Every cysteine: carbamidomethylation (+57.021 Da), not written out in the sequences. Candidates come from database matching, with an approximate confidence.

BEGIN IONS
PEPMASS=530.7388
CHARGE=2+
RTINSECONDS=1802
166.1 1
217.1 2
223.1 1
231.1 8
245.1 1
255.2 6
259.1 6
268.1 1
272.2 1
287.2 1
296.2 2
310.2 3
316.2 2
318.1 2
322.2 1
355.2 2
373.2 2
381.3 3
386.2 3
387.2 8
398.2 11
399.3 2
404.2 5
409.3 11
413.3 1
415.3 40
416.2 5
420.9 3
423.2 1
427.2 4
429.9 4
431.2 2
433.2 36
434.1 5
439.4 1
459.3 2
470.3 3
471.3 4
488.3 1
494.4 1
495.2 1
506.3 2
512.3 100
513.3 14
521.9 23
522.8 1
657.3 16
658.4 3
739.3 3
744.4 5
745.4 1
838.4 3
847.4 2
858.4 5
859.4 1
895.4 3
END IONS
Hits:
  SDNSPTHVGF	0.99
PTMs: none
Monoisotopic mass: 1059.4621 Da
Intensity explained: 22%
Taxon: Homo sapiens
Cleavage: one end was not made by the enzyme
Order not fixed by the main ion series: S1-D2, P5-H7
Assigned peaks: b4-H2O (386.2) | b4-NH3 (387.2) | b4 (404.2) | y8^2 (429.9) | p-H2O^2 (521.9) | y6 (657.3) | y6 M+1 (658.4) | b7 (739.3) | y7 (744.4) | y7 M+1 (745.4) | b8 (838.4) | y8 (858.4) | y8 M+1 (859.4) | b9 (895.4)

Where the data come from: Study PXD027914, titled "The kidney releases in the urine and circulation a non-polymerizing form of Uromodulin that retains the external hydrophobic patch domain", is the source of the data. Taxonomy: Homo sapiens. Sample details: method: Orbitrap Fusion Lumos, chymotrypsin digest, CID. enzyme=chymotrypsin. Fragmentation: CID. Fragment tolerance: 0.5 m/z.